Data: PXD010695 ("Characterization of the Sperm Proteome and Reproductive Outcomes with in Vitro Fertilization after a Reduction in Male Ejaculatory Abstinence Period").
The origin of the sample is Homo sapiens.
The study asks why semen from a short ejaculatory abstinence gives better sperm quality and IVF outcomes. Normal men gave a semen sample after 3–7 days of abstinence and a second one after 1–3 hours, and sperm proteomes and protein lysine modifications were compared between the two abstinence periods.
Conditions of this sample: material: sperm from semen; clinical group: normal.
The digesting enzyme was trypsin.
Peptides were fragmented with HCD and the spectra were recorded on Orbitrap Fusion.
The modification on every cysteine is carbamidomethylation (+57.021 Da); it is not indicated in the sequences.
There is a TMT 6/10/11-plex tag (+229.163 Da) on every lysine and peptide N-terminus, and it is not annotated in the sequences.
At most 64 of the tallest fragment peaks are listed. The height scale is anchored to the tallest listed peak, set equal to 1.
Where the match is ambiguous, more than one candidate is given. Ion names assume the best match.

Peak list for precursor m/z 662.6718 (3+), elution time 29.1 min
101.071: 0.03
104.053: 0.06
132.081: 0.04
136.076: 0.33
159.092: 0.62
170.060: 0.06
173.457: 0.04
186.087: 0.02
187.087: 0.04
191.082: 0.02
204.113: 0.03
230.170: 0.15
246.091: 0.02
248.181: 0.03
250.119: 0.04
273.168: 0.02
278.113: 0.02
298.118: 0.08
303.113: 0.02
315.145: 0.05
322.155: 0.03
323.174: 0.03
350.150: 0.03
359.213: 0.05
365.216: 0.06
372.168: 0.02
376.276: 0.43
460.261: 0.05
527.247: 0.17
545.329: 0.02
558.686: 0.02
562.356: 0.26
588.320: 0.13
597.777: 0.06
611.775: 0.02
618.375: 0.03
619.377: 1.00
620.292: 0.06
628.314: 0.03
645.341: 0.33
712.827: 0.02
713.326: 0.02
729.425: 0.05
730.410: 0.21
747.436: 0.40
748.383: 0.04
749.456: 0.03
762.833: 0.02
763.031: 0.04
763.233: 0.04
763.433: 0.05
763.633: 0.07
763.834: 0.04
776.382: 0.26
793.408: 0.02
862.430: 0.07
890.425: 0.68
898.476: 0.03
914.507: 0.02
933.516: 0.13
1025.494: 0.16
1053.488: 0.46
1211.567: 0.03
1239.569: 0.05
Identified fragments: 376.276 y1+ +K; 562.356 y2+ +W; 619.377 y3+ +G; 747.436 y4+ +Q; 933.516 y5+ +W; 359.213 b1+ +E; 460.261 b2+ +T; 588.320 b3+ +Q; 645.341 b4+ +G; 776.382 b5+ +M; 890.425 b6+ +N; 1053.488 b7+ +Y; 1239.569 b8+ +W; 545.329 y2-NH3+; 273.168 y2-NH3++; 729.425 y4-H2O+; 730.410 y4-NH3+; 628.314 b4-NH3+; 748.383 a5+; 862.430 a6+; 1025.494 a7+; 1211.567 a8+; 186.087 internal-QG; 246.091 internal-MN; 250.119 internal-NY-CO; 278.113 internal-NY; 303.113 internal-GMN; 315.145 internal-WQ; 322.155 internal-YW-CO; 350.150 internal-YW; 372.168 internal-WQG; 101.071 imm. Q; 104.053 imm. M; 136.076 imm. Y; 159.092 imm. W; 230.170 cleaved tag
Interpretation: ETQGMNYWQGWK
P(correct): 99%
Modifications: only the fixed ones | Chemical formula: C85[13C]8H134N20[15N]2O24S | Calculated mass: 1984.9871 Da | Precursor error: +3.2 ppm | Explained intensity: 84% | Cleavages seen: 11 of 11 | Residues the ladder does not order: none